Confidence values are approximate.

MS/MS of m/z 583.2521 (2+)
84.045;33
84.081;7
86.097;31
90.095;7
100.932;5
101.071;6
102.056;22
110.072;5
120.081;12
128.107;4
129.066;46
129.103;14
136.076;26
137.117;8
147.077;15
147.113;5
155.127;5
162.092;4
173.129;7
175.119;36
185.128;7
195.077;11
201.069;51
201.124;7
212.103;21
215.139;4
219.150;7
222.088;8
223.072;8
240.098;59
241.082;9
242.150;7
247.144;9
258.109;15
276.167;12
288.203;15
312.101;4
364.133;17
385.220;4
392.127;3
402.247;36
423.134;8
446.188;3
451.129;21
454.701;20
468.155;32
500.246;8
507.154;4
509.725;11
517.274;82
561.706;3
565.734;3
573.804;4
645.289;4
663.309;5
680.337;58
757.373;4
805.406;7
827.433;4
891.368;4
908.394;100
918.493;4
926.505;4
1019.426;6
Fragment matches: 175.119 y(1) +R, 288.203 y(2) +I, 402.247 y(3) +N, 517.274 y(4) +D, 680.337 y(5) +Y, 908.394 y(6) +C(nem), 454.701 y(6)^2+, 258.109 b(2) +EQ, 385.220 y(3)-NH3, 500.246 y(4)-NH3, 663.309 y(5)-NH3, 891.368 y(6)-NH3, 446.188 y(6)-NH3^2+, 1019.426 y(7)-NH3, 509.725 y(7)-H2O^2+, 240.098 b(2)-H2O, 241.082 b(2)-NH3, 468.155 b(3)-H2O, 102.056 a(1), 364.133 int C(nem)Y-CO, 392.127 int C(nem)Y, 507.154 int C(nem)YD, 84.045 imm(E-H2O), 86.097 imm(L/I), 101.071 imm(Q), 136.076 imm(Y)
Best hit: EQC(nem)YDNIR (0.99)
Modifications: N-ethylmaleimide on C3
Monoisotopic mass: 1164.4870 Da
Bonds covered: 6 of 7
Source protein: Coronin (coro, A0A0B4KEJ7)
Position in protein: 22-29
Organism: Drosophila melanogaster

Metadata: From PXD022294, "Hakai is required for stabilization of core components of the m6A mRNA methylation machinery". The material is from Drosophila melanogaster. Digestion: trypsin. MS/MS on Q Exactive Plus, fragmentation by HCD.